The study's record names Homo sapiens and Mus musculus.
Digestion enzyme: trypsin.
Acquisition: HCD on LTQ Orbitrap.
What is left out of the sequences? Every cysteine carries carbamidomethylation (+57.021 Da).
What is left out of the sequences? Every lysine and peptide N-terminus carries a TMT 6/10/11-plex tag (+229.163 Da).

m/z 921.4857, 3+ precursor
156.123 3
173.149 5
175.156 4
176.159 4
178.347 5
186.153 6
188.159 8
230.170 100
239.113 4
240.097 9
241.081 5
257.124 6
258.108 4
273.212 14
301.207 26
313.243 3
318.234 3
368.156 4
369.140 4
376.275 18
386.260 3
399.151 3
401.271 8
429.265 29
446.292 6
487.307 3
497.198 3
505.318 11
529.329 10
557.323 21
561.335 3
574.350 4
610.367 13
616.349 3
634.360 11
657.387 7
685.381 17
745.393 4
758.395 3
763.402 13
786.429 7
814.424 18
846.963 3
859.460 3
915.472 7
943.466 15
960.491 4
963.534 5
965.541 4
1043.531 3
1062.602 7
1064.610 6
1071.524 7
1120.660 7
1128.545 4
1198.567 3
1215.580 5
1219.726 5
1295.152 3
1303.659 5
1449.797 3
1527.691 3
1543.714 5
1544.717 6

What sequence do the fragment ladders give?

The precursor at m/z 921.4857 with charge 3+ has a neutral mass of 2761.435 Da.

With water plus a proton (19.018) as the starting point, the y ladder from the C-terminus reads:
y1 376.275: +357.257 = K(+229.16)
y2 505.318: +129.043 = E
y3 634.360: +129.042 = E
y4 763.402: +129.042 = E
y5 1120.660: +357.258 = K(+229.16)
y6 1219.726: +99.066 = V
The last y ion falls 1542.72 short of MH+, which corresponds to an unread stretch

Reading the b ions from the N-terminus, with a proton (1.007) as the start:
b1 301.207: +300.200 = A with the terminal +229.16
b2 429.265: +128.058 = Q
b3 557.323: +128.058 = Q
b4 685.381: +128.058 = Q
b5 814.424: +129.043 = E
b6 943.466: +129.042 = E
b7 1071.524: +128.058 = Q
b8 1128.545: +57.021 = G
b9 1215.580: +87.035 = S
b 1543.714: +328.134 = an unread stretch

Together the steps give AQQQEEQGS[328.134]VKEEEK, with each open stretch written as its mass.

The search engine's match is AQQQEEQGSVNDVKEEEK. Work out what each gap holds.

Gap 328.134 -> VND (328.138)
Peptide mass: 2761.434 Da (calculated).

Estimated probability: 99%
Peaks accounted for: 230.170 (cleaved tag) | 240.097 (int QE-H2O) | 257.124 (int QQ) | 258.108 (int QE) | 273.212 (a(1)) | 301.207 (b(1)) | 376.275 (y(1)) | 401.271 (a(2)) | 429.265 (b(2)) | 487.307 (y(2)-H2O) | 505.318 (y(2)) | 529.329 (a(3)) | 557.323 (b(3)) | 610.367 (y(6)(2+)) | 616.349 (y(3)-H2O) | 634.360 (y(3)) | 657.387 (a(4)) | 685.381 (b(4)) | 745.393 (y(4)-H2O) | 763.402 (y(4)) | 786.429 (a(5)) | 814.424 (b(5)) | 915.472 (parent-H2O(3+)) | 943.466 (b(6)) | 1043.531 (a(7)) | 1071.524 (b(7)) | 1120.660 (y(5)) | 1128.545 (b(8)) | 1215.580 (b(9)) | 1219.726 (y(6)) | 1543.714 (b(12)) | 1544.717 (b(12) 13C)